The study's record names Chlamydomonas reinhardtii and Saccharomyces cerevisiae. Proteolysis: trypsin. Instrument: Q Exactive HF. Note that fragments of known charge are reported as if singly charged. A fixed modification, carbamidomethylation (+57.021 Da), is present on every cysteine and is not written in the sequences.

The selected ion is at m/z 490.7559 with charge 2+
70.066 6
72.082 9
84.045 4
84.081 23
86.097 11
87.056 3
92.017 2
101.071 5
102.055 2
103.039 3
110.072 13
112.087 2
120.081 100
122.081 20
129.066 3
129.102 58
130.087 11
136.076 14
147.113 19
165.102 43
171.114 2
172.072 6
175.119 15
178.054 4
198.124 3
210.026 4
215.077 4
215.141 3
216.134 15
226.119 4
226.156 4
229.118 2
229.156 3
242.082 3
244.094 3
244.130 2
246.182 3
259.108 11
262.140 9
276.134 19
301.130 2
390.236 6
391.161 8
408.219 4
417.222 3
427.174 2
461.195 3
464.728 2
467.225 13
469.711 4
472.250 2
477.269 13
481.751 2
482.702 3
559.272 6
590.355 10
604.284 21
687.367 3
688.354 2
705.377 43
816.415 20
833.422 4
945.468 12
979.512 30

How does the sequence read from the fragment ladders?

With m/z 490.7559 and charge 2+, the precursor has a neutral mass of 979.497 Da.

y series (read from the C-terminus; start 19.018, water plus a proton):
y1 147.113: +128.095 = K
y2 262.140: +115.027 = D
y3 390.236: +128.096 = K
y4 477.269: +87.033 = S
y5 590.355: +113.086 = L/I
y6 705.377: +115.022 = D
Step from the last y ion to MH+: 275.13 = a mass that would fit F + Q, or K + M(+15.99)

Series: b; read from: N-terminus; start: a proton (1.007):
b2 276.134: +275.127 = a mass that would fit F + Q, or K + M(+15.99)
b3 391.161: +115.027 = D

That gives <275.127>DLSKDK; these steps do not settle the rest. Each L may be isoleucine.

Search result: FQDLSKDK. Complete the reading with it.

FQ accounts for the 275.127 gap (calc. 275.127).
Whole peptide: calculated 979.497 Da, measured 979.497.

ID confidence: 0.99
Marked peaks: imm Q-NH3 84.05, imm K-NH3 84.08, imm L/I 86.10, imm Q 101.07, imm F 120.08, y1-H2O 129.10, y1-NH3 130.09, y1 147.11, SK-H2O internal 198.12, SK internal 216.13, DL internal 229.12, QD internal 244.09, y2-H2O 244.13, b2-NH3 259.11, y2 262.14, b2 276.13, y3 390.24, b3 391.16, y7-H2O²⁺ 408.22, y7²⁺ 417.22, y4 477.27, p-H2O²⁺ 481.75, y5 590.36, y6-H2O 687.37, y6-NH3 688.35, y6 705.38, y7-NH3 816.42